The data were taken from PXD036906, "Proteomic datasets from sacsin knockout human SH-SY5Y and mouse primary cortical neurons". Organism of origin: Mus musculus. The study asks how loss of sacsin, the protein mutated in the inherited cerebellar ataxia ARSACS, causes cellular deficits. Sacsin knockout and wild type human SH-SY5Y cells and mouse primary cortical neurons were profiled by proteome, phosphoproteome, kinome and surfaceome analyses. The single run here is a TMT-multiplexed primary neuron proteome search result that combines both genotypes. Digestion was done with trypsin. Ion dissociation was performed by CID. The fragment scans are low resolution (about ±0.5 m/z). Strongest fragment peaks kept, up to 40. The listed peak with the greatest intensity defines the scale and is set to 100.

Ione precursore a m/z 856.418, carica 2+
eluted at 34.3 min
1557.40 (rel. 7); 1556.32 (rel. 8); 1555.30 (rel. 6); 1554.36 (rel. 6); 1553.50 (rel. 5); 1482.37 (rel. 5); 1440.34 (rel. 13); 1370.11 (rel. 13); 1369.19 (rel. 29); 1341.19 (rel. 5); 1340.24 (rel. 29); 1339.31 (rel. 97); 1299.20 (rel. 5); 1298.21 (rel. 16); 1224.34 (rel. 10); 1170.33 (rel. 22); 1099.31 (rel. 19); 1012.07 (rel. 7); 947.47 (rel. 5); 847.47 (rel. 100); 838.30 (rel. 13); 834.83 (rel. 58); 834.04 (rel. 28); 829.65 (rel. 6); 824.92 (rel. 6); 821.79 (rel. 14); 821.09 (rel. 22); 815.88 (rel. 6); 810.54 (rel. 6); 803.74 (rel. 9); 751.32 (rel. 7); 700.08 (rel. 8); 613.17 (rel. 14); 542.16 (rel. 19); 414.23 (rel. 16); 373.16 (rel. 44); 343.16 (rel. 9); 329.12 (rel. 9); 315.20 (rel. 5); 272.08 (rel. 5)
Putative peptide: [+229.1629]-LAQASC[+57.0215]SNYDTPR
Conf.: secure
Modifications: a TMT 6/10/11-plex tag on the N-terminus and carbamidomethylation on C6
Matched intensity: 72%
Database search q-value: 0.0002
Source protein: Protein shisa-7 (Shisa7, Q8C3Q5)
Residues: 126-138
Observed mass: 1710.821 Da
Assignments:
1557.40 (rel. 7) (none); 1556.32 (rel. 8) (none); 1555.30 (rel. 6) (none); 1554.36 (rel. 6) (none); 1553.50 (rel. 5) (none); 1482.37 (rel. 5) (none); 1440.34 (rel. 13) (b11); 1370.11 (rel. 13) (y12 13C); 1369.19 (rel. 29) (y12); 1341.19 (rel. 5) (none); 1340.24 (rel. 29) (b10 13C); 1339.31 (rel. 97) (b10); 1299.20 (rel. 5) (y11 13C); 1298.21 (rel. 16) (y11); 1224.34 (rel. 10) (b9); 1170.33 (rel. 22) (y10); 1099.31 (rel. 19) (y9); 1012.07 (rel. 7) (y8); 947.47 (rel. 5) (b7); 847.47 (rel. 100) (parent-H2O++); 838.30 (rel. 13) (none); 834.83 (rel. 58) (none); 834.04 (rel. 28) (y7-H2O); 829.65 (rel. 6) (none); 824.92 (rel. 6) (none); 821.79 (rel. 14) (none); 821.09 (rel. 22) (none); 815.88 (rel. 6) (none); 810.54 (rel. 6) (none); 803.74 (rel. 9) (none); 751.32 (rel. 7) (none); 700.08 (rel. 8) (b5); 613.17 (rel. 14) (b4); 542.16 (rel. 19) (b3); 414.23 (rel. 16) (b2); 373.16 (rel. 44) (y3); 343.16 (rel. 9) (b1); 329.12 (rel. 9) (none); 315.20 (rel. 5) (a1); 272.08 (rel. 5) (y2)